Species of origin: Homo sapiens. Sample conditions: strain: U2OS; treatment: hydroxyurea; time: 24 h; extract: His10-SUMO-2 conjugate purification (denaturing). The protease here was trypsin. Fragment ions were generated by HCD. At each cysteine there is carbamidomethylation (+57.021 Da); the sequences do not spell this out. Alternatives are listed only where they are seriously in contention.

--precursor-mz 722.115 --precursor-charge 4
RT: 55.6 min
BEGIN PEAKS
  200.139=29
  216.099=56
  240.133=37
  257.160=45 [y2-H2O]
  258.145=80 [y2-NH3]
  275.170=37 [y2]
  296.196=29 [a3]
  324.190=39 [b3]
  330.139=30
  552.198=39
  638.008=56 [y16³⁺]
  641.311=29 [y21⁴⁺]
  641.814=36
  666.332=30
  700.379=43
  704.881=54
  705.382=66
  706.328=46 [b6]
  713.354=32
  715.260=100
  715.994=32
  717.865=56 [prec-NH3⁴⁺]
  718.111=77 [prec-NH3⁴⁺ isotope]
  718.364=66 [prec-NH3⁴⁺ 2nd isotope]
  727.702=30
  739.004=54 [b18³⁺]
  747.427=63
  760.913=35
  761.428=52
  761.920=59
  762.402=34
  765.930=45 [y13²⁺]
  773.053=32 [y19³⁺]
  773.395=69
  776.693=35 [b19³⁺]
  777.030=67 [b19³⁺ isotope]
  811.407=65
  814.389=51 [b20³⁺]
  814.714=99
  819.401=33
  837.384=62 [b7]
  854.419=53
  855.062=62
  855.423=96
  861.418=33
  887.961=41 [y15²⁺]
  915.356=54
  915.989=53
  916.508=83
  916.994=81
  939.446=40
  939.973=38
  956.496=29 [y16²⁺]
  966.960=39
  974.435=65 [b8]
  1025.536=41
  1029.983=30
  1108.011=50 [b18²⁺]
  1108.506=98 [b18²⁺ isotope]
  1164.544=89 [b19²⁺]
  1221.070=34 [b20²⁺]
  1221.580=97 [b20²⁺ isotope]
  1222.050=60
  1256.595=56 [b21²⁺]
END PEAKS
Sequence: [Gln->pyro-Glu]-QLVMNHMHHEDQQVRYNALLAVQK
Assignment confidence: near certain, 99%
Elemental formula: C125H197N39O36S2
Theoretical neutral mass: 2884.4225 Da
Bond coverage: 12 of 23
Protein match: V-type proton ATPase subunit H (ATP6V1H, Q9UI12)
Residues: 435-458
Organism: Homo sapiens
Neutral mass: 2884.431 Da
Residues the ladder does not order: Q1-V3, M4-N5, E10-D11, Q12-A18, Q23-K24